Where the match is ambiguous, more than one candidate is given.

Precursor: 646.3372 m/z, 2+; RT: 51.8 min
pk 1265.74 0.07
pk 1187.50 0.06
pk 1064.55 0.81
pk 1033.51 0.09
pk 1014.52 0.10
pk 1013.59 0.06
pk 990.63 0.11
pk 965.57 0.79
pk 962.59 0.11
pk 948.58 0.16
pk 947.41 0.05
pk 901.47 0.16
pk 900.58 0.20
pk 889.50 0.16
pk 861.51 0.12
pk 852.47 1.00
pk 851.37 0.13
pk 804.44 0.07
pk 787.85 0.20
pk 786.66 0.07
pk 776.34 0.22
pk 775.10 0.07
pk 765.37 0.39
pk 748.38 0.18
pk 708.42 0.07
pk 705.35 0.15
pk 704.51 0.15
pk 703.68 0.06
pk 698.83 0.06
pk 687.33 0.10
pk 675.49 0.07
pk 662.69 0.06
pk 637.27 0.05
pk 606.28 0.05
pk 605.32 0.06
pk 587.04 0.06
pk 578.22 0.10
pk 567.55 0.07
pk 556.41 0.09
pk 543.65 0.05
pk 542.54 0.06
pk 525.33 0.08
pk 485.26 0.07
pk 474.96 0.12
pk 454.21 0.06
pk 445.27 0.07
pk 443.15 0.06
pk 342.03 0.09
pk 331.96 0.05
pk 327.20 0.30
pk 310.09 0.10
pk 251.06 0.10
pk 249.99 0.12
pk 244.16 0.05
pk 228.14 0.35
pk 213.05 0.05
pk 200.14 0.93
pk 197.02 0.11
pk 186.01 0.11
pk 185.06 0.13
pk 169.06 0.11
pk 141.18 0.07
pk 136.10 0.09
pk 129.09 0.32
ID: NIVLSGGSTMFR(+10.01)
Match probability: 0.99
Mods: a heavy SILAC label on R12; Elemental formula: C49[13C]6H92N12[15N]4O17S; Calculated mass: 1290.6630 Da; Error: -2.4 ppm; Explained intensity: 51%; Bond coverage: 6 of 11; Protein's organism: Homo sapiens; Order not fixed by the main ion series: N1-I2, G7-F11
Fragment annotation: y1 185.06, a2 200.14, b2 228.14, b3-NH3 310.09, b3 327.20, y3-H2O 445.27, p-H2O++ 637.27, y6 708.42, y7-NH3 748.38, y7 765.37, y8 852.47, y9-H2O 947.41, y9 965.57, y10 1064.55

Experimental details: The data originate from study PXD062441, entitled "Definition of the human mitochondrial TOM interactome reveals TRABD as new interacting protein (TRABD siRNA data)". Organism: Homo sapiens. Experimental condition: strain: HEK293 Flp-In T-REx; material: whole cell lysate; medium: SILAC DMEM high glucose with 10% dialyzed FBS; time: 72 h after siRNA transfection; silac mix: TRABD siRNA versus non-targeting siRNA. Peptides were generated by digestion with trypsin. Spectra were acquired by HCD fragmentation; the instrument was Orbitrap Ascend. Fragment m/z values are accurate only to about 0.5.